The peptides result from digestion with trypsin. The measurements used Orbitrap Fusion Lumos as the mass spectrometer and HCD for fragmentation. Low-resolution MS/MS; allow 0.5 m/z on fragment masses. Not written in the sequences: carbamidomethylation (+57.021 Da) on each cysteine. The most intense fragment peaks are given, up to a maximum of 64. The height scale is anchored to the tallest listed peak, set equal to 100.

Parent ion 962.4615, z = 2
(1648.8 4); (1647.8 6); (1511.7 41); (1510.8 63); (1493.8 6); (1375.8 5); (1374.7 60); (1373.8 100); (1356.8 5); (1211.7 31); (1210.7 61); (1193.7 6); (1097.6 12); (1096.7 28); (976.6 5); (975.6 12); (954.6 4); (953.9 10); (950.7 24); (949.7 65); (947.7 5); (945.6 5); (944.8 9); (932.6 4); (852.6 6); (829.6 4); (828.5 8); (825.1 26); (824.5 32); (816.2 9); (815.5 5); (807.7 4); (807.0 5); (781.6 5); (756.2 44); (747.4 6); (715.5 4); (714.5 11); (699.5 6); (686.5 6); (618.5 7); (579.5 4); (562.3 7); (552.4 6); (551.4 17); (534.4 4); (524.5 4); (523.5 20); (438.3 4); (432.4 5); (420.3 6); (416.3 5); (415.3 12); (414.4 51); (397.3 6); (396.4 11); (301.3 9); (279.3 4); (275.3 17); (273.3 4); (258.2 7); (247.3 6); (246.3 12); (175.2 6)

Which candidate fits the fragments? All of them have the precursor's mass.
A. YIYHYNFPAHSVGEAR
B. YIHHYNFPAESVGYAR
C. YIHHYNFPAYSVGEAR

C, peptide YIHHYNFPAYSVGEAR.

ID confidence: secure, 99%
Matched peaks: 175.2 [y1]; 246.3 [y2]; 396.4 [b3-H2O]; 414.4 [b3]; 432.4 [y4]; 523.5 [a4]; 534.4 [b4-NH3]; 551.4 [b4]; 552.4 [b4 M+1]; 618.5 [y6]; 686.5 [a5]; 714.5 [b5]; 715.5 [b5 M+1]; 756.2 [y13++]; 781.6 [y7]; 815.5 [y14-H2O++]; 824.5 [y14++]; 828.5 [b6]; 829.6 [b6 M+1]; 852.6 [y8]; 932.6 [y9-NH3]; 947.7 [a7]; 949.7 [y9]; 950.7 [y9 M+1]; 953.9 [prec-H2O++]; 975.6 [b7]; 976.6 [b7 M+1]; 1096.7 [y10]; 1097.6 [y10 M+1]; 1193.7 [y11-NH3]; 1210.7 [y11]; 1211.7 [y11 M+1]; 1356.8 [y12-NH3]; 1373.8 [y12]; 1374.7 [y12 M+1]; 1493.8 [y13-NH3]; 1510.8 [y13]; 1511.7 [y13 M+1]; 1647.8 [y14]; 1648.8 [y14 M+1]